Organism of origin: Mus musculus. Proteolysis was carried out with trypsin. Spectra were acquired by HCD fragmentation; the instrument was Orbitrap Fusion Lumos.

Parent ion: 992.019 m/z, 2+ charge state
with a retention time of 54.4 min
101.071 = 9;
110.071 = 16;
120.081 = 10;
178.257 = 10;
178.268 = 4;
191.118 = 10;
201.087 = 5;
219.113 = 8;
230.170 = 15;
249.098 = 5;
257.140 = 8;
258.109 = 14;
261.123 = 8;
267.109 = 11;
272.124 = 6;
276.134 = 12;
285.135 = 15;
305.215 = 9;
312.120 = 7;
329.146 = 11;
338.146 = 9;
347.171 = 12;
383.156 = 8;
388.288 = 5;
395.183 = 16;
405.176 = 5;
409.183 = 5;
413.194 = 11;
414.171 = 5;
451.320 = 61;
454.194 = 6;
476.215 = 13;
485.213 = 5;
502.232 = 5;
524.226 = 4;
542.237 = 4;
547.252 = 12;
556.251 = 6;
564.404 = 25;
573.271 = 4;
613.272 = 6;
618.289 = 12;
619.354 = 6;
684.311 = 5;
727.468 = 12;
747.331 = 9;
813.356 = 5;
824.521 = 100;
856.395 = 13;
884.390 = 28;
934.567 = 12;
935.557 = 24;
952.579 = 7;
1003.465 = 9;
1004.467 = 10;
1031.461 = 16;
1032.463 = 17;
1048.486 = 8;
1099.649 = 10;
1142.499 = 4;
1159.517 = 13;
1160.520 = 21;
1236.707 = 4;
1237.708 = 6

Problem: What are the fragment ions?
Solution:
- Imm-Q, 101.071
- Imm-H, 110.071
- Imm-F, 120.081
- a2, 191.118
- internal-EA, 201.087
- b2, 219.113
- internal-EH-H2O, 249.098
- internal-HF-CO, 257.140
- internal-QE, 258.109
- internal-PY, 261.123
- internal-EH, 267.109
- internal-EAA, 272.124
- internal-FQ, 276.134
- internal-HF, 285.135
- cleaved tag, 305.215
- internal-QEA, 329.146
- internal-AEH, 338.146
- b3, 347.171
- internal-FQE, 405.176
- internal-AAEH, 409.183
- internal-HFQ, 413.194
- y1, 451.320
- b4, 476.215
- internal-AEHF, 485.213
- internal-EHFQ, 542.237
- b5, 547.252
- y2, 564.404
- b6, 618.289
- y3, 727.468
- b7, 747.331
- y4, 824.521
- a8, 856.395
- b8, 884.390
- y5-NH3, 935.557
- y5, 952.579
- a9, 1003.465
- a9+i, 1004.467
- b9, 1031.461
- b9+i, 1032.463
- y6, 1099.649
- b10-NH3, 1142.499
- b10, 1159.517
- y7, 1236.707
- y7+i, 1237.708

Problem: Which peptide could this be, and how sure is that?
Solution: AFQEAAEHFQPYIK(+304.21), 99%

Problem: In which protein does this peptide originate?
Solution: Calsequestrin-2 (Casq2, O09161), residues 181 to 194.

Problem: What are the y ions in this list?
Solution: y1, y2, y3, y4, y5, y6 and y7.

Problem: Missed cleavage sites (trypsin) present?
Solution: There are none.